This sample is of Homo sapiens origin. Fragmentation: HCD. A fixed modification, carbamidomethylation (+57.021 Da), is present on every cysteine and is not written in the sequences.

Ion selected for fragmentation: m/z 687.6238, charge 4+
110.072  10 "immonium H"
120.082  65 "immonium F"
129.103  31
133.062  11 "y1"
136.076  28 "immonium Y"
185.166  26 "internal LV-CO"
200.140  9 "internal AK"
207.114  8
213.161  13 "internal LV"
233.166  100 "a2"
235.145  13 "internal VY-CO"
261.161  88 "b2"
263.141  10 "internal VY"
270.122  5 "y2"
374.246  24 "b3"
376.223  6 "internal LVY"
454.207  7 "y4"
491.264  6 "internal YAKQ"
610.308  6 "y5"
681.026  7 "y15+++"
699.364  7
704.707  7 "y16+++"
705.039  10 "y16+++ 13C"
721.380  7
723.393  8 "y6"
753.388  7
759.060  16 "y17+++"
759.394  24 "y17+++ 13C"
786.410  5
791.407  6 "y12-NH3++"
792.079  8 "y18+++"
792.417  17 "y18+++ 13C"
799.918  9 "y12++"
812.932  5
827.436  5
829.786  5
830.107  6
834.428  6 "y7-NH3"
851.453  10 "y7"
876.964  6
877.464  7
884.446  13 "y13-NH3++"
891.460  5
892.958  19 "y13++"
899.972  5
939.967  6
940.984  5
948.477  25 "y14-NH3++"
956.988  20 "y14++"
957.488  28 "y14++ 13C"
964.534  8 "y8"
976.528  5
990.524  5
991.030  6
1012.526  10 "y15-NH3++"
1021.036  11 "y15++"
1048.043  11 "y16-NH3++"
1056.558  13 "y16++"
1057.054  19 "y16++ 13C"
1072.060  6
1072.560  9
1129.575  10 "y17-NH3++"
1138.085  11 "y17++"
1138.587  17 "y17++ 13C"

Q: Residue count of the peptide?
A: Length: 21 residues.

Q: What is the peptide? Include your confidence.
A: LFLVYAKQWWREYLQIRPSHN
Posterior probability: 99%

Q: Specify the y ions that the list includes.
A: y1, y2, y4, y5, y6, y7, y8, y12, y13, y14, y15, y16, y17 and y18.

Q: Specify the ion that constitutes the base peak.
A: The m/z 233.166 peak is a2, meaning the first 2 residues (LF), charge 1+, minus CO.

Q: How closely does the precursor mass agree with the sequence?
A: The calculated m/z comes out at 687.6197, for an error of +6.0 ppm.